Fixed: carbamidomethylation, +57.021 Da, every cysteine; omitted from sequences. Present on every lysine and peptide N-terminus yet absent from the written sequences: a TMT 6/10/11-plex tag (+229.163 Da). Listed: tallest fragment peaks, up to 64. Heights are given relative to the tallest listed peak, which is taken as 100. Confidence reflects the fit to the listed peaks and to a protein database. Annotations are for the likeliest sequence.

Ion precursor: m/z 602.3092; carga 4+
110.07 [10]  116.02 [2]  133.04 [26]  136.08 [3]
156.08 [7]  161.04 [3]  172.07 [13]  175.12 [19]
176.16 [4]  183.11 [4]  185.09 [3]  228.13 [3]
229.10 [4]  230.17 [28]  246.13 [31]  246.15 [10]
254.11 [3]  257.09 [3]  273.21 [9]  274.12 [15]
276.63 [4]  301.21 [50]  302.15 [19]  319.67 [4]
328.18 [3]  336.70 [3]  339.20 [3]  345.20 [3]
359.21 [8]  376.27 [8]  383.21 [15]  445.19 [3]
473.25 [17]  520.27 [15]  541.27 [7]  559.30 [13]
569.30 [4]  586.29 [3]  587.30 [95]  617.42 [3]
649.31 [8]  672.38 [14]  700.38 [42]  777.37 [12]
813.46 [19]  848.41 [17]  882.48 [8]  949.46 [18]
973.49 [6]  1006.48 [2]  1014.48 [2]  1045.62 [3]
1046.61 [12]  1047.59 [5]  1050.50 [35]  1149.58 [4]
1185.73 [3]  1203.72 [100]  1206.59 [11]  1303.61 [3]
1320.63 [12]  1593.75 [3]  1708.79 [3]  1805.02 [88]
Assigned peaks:
imm. H: 110.07
imm. C(cam): 133.04
int. NG: 172.07
y1: 175.12
int. NI: 228.13
cleaved tag: 230.17
int. LC-28: 246.13
y2: 246.15
int. LC: 274.12
b1: 359.21
y3: 383.21
int. CING: 445.19
b2: 473.25
y4: 520.27
a3: 559.30
b3: 587.30
y5: 649.31
a4: 672.38
b4: 700.38
y6: 777.37
b5: 813.46
y7: 848.41
y8: 949.46
b6: 973.49
y9: 1050.50
y10: 1149.58
y11: 1206.59
y12-17: 1303.61
y12: 1320.63
y14: 1593.75
Sequences that fit:
#1 ENNILCINGVTTAQEHHAR, 99%
Mods: only the fixed ones
Elemental formula: C97[13C]4H165N32[15N]O33S
Calculated monoisotopic mass: 2405.2073 Da
Error: +0.2 ppm
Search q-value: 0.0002
Species: Nematostella vectensis
Observed mass: 2405.208 Da

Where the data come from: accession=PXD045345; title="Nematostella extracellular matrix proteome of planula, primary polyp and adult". Taxon: Nematostella vectensis. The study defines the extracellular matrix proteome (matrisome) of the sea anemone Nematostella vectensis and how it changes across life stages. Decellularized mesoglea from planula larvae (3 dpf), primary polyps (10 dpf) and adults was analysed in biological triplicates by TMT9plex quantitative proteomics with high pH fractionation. The proteins had been digested by trypsin. These spectra were measured on Q Exactive.